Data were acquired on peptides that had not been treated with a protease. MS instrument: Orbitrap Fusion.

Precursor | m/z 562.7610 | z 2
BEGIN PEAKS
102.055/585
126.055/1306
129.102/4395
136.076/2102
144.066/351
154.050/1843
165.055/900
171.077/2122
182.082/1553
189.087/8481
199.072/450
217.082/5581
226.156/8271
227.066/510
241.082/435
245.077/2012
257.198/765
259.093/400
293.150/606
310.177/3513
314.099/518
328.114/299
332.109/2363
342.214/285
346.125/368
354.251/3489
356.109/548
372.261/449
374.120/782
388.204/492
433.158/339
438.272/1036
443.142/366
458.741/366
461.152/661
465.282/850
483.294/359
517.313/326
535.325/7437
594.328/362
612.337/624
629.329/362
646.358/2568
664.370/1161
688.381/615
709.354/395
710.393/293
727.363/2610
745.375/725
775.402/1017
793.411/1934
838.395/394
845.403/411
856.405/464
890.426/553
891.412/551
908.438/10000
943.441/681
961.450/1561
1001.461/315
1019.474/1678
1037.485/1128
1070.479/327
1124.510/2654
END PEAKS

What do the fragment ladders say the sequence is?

Converting the precursor at m/z 562.7610 (2+) to neutral mass gives 1123.507 Da.

Take water plus a proton (19.018) as the start and read the y series from the C-terminus:
y1 182.082: +163.064 = Y
y2 310.177: +128.095 = K
y3 438.272: +128.095 = K
y4 535.325: +97.053 = P
y5 664.370: +129.045 = E
y6 793.411: +129.041 = E
y7 908.438: +115.027 = D
y8 1037.485: +129.047 = E
MH+ - last y ion: 87.03 = S

b series, N-terminal end first, starting from the mass of a proton (1.007):
b2 217.082: +216.075 = a gap that fits C + L/I, or D + T, or E + S (order open)
b3 332.109: +115.027 = D
b4 461.152: +129.043 = E
b(n) 943.441: +482.289 = a gap that this step does not resolve
Step from the last b ion to MH+ less water: 163.06 = Y

Assigned peptide SEDEEPKKY, theoretical mass 1123.503 Da.

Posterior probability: 99%
Peak annotations:
102.055	imm E
136.076	imm Y
182.082	y1+
189.087	a2+
199.072	b2-H2O+
217.082	b2+
226.156	internal-PK
227.066	internal-ED-H2O
241.082	internal-EE-H2O
245.077	internal-ED
257.198	internal-KK
259.093	internal-EE
293.150	y2-NH3+
310.177	y2+
314.099	b3-H2O+
332.109	b3+
354.251	internal-PKK
356.109	internal-EDE-H2O
374.120	internal-EDE
388.204	y6-H2O++
433.158	a4+
438.272	y3+
443.142	b4-H2O+
461.152	b4+
483.294	internal-EPKK
517.313	y4-H2O+
535.325	y4+
646.358	y5-H2O+
664.370	y5+
775.402	y6-H2O+
793.411	y6+
890.426	y7-H2O+
891.412	y7-NH3+
908.438	y7+
943.441	b8+
1019.474	y8-H2O+
1037.485	y8+
1124.510	p+